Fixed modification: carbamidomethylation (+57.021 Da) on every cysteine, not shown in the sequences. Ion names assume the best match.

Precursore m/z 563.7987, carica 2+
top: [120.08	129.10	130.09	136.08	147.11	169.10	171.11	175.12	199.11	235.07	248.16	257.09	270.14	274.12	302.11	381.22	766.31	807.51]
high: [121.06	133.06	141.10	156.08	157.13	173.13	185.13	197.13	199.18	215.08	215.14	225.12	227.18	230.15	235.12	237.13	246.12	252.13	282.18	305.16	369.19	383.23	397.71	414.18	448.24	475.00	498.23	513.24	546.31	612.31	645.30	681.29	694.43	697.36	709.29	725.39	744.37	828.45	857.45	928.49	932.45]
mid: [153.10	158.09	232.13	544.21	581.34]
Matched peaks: {"a2+": 171.11, "imm. F": 120.08, "b3+": 270.14, "b2+": 199.11, "y3+": 369.19, "y6+": 744.37, "y5+": 645.30, "y7+": 857.45, "y8+": 928.49, "int PAL": 282.18, "int FEH": 414.18, "b4+": 383.23, "y4+": 498.23, "y1+": 133.06, "b3-H2O+": 252.13, "b8++": 448.24, "y2+": 232.13}
Possible peptides: {"TPALVFEHVN": "high"}
PTMs: none
Mass error: +0.9 ppm
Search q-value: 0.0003
Measured neutral mass: 1125.583 Da
Termini: one end was not made by the enzyme
Order taken from the database: T1-P2

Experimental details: Species: Homo sapiens. The sample: strain: MOLM-14; material: cells; genotype: NRAS G12C; extract: multiplexed kinase inhibitor bead enrichment. Proteins were cut into peptides with trypsin. Instrument used: Q Exactive HF. Fragmentation used: HCD.